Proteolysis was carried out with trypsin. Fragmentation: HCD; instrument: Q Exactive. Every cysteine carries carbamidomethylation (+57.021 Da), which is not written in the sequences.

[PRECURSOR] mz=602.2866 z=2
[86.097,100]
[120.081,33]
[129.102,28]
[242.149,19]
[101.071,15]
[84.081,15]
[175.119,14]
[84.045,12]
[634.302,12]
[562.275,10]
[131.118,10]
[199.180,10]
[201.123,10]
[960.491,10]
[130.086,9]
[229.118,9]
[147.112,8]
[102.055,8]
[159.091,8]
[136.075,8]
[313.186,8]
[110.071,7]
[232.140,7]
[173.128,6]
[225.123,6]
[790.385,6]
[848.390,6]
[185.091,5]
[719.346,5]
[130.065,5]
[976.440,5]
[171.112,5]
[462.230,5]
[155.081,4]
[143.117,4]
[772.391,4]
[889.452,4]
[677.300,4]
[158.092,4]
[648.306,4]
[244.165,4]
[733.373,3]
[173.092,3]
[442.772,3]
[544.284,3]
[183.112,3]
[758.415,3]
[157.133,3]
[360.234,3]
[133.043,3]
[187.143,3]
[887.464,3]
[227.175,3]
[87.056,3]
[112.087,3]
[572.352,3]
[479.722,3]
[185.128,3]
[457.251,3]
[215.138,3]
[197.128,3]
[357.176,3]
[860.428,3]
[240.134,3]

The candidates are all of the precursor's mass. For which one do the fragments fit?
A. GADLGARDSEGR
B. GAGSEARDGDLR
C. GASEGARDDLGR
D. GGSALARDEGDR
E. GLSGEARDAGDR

Answer A: GADLGARDSEGR. b and y ions matched in the spectrum: 6 for A, 1 for B, 2 for C, 1 for D and 2 for E.

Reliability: 98%
Ions assigned: [(175.119, "y1"), (232.140, "y2"), (719.346, "y6"), (790.385, "y7"), (960.491, "y9"), (357.176, "b4"), (158.092, "y1-NH3"), (101.071, "a2"), (242.149, "internal LGA"), (84.045, "imm. E-H2O"), (86.097, "imm. L/I"), (102.055, "imm. E"), (112.087, "imm. R-NH3")]